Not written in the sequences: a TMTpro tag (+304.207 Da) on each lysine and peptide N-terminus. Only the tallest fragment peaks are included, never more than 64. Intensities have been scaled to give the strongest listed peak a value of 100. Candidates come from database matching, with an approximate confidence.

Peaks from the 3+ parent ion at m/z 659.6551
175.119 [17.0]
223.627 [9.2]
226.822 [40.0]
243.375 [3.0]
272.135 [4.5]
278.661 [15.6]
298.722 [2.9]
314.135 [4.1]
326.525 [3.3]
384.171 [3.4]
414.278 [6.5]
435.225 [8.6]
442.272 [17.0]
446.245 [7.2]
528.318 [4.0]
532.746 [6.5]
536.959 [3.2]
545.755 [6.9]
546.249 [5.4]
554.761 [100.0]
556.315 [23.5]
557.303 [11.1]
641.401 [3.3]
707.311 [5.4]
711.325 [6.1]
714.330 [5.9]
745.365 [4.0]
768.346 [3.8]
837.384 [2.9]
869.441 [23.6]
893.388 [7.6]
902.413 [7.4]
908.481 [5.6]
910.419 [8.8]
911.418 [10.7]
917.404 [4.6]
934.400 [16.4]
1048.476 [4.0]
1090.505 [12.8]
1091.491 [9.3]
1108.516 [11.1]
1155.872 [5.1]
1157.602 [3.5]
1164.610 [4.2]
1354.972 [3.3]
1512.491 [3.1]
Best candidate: HNPTDPTWYDRDR, 0.99
Modified residues: only the fixed ones
Precursor mass error: -1.3 ppm
Cleavages seen: 6 of 12
Neutral mass: 1975.943 Da
Residues the ladder does not order: P3-D5, P6-T7, W8-D10, R11-D12
Peak labels: y1 (175.119) | y3^2 (223.627) | y2-H2O (272.135) | b2^2 (278.661) | PTD internal (314.135) | a1 (414.278) | b5^2 (435.225) | b1 (442.272) | y3 (446.245) | a2 (528.318) | y8-H2O^2 (545.755) | y8-NH3^2 (546.249) | y8^2 (554.761) | b2 (556.315) | y5-NH3 (707.311) | y11^2 (711.325) | y12^2 (768.346) | b5 (869.441) | y6-NH3 (893.388) | y6 (910.419) | y8-H2O (1090.505) | y8-NH3 (1091.491) | y8 (1108.516)

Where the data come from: Proteolysis: trypsin. The spectra were recorded on Orbitrap Fusion Lumos.